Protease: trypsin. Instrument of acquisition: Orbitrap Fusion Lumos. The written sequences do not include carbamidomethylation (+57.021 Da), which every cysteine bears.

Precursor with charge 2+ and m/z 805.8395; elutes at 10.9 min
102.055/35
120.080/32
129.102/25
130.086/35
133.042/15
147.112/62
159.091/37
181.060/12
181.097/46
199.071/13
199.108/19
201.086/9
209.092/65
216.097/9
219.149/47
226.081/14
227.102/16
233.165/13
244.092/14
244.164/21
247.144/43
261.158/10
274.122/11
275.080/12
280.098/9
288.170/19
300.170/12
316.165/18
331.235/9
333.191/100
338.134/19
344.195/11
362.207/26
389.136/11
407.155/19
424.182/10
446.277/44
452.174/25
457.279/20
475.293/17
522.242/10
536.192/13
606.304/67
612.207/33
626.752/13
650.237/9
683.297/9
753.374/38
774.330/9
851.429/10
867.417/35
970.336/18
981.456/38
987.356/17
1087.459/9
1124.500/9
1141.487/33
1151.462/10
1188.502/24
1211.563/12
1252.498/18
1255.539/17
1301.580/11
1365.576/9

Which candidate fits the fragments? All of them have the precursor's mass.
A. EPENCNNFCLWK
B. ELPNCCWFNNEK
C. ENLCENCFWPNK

Option A: EPENCNNFCLWK.

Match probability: 0.99
Peak labels:
102.055  a1
120.080  immonium F
129.102  y1-H2O
130.086  y1-NH3
133.042  immonium C(cam)
147.112  y1
159.091  immonium W
199.108  a2
209.092  b2-H2O
216.097  internal EN-CO
226.081  internal EN-H2O
227.102  b2
244.092  internal EN
274.122  internal CL
275.080  internal NC
300.170  internal LW
316.165  y2-NH3
333.191  y2
338.134  b3-H2O
446.277  y3
452.174  b4-H2O
536.192  internal CNNF
606.304  y4
612.207  b5-H2O
753.374  y5
867.417  y6
981.456  y7
987.356  b8-H2O
1141.487  y8
1255.539  y9
Probably co-isolated: VFITDDFHDMM(+15.99)PK, 2+, precursor 806.37. Ions: y2 244.164, b2 247.144, y4 522.242, y6 774.330, y10 1252.498, y11 1365.576